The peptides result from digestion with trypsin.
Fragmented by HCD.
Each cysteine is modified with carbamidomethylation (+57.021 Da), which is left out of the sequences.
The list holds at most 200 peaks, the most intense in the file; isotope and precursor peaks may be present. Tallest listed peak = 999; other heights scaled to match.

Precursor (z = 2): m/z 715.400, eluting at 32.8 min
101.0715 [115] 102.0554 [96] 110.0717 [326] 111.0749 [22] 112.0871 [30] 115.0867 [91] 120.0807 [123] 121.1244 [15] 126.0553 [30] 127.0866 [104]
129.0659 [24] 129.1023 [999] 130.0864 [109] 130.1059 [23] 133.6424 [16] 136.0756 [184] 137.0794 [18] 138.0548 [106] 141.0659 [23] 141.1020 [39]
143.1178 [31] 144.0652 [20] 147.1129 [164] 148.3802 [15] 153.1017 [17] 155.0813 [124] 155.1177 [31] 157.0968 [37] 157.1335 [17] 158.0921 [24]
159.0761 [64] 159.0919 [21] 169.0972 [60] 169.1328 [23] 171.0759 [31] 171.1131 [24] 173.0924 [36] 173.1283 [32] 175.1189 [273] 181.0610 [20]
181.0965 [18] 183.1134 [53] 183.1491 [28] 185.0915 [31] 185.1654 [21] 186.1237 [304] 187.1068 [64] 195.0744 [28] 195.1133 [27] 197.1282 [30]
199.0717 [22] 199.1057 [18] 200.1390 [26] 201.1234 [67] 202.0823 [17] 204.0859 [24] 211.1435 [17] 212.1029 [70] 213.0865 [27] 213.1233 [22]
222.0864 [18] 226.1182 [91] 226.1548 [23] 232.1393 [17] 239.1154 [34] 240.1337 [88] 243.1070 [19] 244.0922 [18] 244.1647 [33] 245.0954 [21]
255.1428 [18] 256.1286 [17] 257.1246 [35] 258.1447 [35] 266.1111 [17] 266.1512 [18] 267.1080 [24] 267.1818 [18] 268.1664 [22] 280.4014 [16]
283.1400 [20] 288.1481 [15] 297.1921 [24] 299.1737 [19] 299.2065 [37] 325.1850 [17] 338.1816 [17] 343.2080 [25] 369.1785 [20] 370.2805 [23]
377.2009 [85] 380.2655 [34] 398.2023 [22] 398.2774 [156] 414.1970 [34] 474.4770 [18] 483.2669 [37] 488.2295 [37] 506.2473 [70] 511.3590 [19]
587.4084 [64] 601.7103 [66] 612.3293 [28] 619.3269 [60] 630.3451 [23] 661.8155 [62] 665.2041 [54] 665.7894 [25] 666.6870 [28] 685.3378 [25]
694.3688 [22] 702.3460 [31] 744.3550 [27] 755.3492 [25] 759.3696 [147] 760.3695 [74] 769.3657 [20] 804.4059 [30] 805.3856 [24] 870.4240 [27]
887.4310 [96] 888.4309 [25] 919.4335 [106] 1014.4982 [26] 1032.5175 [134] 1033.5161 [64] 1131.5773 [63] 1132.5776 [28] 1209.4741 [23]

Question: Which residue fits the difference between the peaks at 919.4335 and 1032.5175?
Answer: The observed gap, 113.0840, agrees with the residue mass of leucine or isoleucine (L/I), 113.0841.

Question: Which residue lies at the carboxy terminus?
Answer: Lysine, i.e. K.

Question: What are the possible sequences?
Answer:
1. IGKVLDNAIETEK: high

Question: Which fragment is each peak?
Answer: 147.1129 y(1), 377.2009 y(3), 506.2473 y(4), 619.3269 y(5), 804.4059 y(7), 919.4335 y(8), 1032.5175 y(9), 1131.5773 y(10), 630.3451 y(11) 2+, 171.1131 b(2), 299.2065 b(3), 398.2774 b(4), 511.3590 b(5), 129.1023 y(1)-H2O, 130.0864 y(1)-NH3, 258.1447 y(2)-H2O, 488.2295 y(4)-H2O, 1014.4982 y(9)-H2O, 153.1017 b(2)-H2O, 380.2655 b(4)-H2O, 143.1178 a(2), 370.2805 a(4), 102.0554 immonium E, 130.1059 y(1)-H2O 13C, 1033.5161 y(9) 13C, 1132.5776 y(10) 13C

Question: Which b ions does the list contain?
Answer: b2, b3, b4 and b5.

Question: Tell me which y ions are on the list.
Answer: y1, y3, y4, y5, y7, y8, y9, y10 and y11.